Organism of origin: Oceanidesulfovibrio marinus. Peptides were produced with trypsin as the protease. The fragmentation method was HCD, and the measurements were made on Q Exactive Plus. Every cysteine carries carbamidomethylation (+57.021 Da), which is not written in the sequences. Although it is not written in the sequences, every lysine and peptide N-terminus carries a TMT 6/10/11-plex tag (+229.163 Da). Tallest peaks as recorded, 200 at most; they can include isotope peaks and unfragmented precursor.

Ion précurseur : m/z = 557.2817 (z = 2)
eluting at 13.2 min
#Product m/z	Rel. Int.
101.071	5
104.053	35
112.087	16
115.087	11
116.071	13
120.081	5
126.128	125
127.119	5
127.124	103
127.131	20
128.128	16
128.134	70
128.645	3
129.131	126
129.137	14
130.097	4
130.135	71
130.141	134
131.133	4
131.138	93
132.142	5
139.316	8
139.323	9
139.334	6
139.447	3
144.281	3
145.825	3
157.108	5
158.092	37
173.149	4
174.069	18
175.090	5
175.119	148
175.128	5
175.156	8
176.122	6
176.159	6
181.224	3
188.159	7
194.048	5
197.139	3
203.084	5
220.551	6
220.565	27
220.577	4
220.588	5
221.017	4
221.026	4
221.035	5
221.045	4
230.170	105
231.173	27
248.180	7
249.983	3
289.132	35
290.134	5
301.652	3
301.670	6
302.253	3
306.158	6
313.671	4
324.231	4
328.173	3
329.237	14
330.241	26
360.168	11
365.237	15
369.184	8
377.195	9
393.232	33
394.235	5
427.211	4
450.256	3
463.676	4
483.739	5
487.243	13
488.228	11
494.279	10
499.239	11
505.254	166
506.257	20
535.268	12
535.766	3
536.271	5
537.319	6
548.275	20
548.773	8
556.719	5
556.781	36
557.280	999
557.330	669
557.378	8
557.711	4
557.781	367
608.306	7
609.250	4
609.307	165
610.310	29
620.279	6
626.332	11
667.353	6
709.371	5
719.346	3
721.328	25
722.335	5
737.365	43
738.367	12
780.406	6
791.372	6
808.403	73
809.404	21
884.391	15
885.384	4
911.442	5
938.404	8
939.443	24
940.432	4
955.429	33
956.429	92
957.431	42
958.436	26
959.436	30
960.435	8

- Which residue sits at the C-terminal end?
  That is arginine (R).

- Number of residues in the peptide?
  The peptide has 7 residues.

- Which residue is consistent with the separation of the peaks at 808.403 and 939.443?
  The match is methionine (M): gap 131.040, residue mass 131.040.

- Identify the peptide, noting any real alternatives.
  * YTDQAMR | 0.99

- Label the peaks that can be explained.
  y1 175.119
y2 306.158
y3 377.195
y4 505.254
y5 620.279
y6 721.328
b1 393.232
b2 494.279
b3 609.307
b4 737.365
b5 808.403
b6 939.443
y1-18 157.108
y1-17 158.092
y2-17 289.132
y3-17 360.168
y4-18 487.243
y4-17 488.228
b5-17 791.372
a1 365.237
a4 709.371
a5 780.406
a6 911.442
precursor-18(2+) 548.275
precursor(2+) 557.280
int AM-28 175.090
int AM 203.084
immonium Q 101.071
immonium M 104.053
immonium R-17 112.087
whole tag 230.170
tag reporter 126.128
tag reporter 127.119
tag reporter 127.124
tag reporter 127.131
tag reporter 128.128
tag reporter 128.134
tag reporter 129.131
tag reporter 129.137
tag reporter 130.135
tag reporter 130.141
tag reporter 131.133
tag reporter 131.138
tag reporter iso1 132.142
y1 iso1 176.122
whole tag iso1 231.173
y2-17 iso1 290.134
b1 iso1 394.235
y4 iso1 506.257
precursor-18(2+) iso1 548.773
b3 iso1 610.310
y6 iso1 722.335
b4 iso1 738.367
b5 iso1 809.404

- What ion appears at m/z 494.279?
  Ion: b2. m/z: 494.279. Corresponds to the first 2 residues (YT), charge 1+.

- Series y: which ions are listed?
  y1, y2, y3, y4, y5 and y6.

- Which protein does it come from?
  ADP-ribosylglycohydrolase family protein (E8L03_07430, A0ABX6NDX8), residues 108 to 114 (not unique: other genes encoding it, 1).